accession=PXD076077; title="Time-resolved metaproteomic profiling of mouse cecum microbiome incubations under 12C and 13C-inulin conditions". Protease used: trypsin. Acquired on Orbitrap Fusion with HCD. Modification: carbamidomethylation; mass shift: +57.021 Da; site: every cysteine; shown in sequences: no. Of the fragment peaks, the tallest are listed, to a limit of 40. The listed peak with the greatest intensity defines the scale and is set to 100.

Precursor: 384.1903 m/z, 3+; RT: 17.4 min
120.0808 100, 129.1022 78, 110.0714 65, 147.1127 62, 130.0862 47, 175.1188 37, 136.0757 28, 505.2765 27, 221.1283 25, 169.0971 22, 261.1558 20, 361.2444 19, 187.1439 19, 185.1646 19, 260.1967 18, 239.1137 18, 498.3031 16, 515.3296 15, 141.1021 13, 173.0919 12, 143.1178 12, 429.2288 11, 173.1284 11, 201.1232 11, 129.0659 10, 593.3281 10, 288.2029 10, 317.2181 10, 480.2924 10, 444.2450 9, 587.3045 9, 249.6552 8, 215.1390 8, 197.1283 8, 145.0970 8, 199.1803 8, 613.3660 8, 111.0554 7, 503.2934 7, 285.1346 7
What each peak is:
y1: 147.1127
y2: 260.1967
y3: 361.2444
y4: 498.3031
y4(2+): 249.6552
y1-H2O: 129.1022
y1-NH3: 130.0862
y4-H2O: 480.2924
y7-H2O(2+): 429.2288
int GA: 129.0659
int TL-CO: 187.1439
int TL-H2O: 197.1283
int TL: 215.1390
int HT: 239.1137
int FH: 285.1346
H immonium: 110.0714
F immonium: 120.0808
Ranking:
#1 M(ox)GAETFHTLK, 0.90
Elemental formula: C50H79N13O16S
Precursor error: +0.2 ppm
Bond coverage: 4 of 9
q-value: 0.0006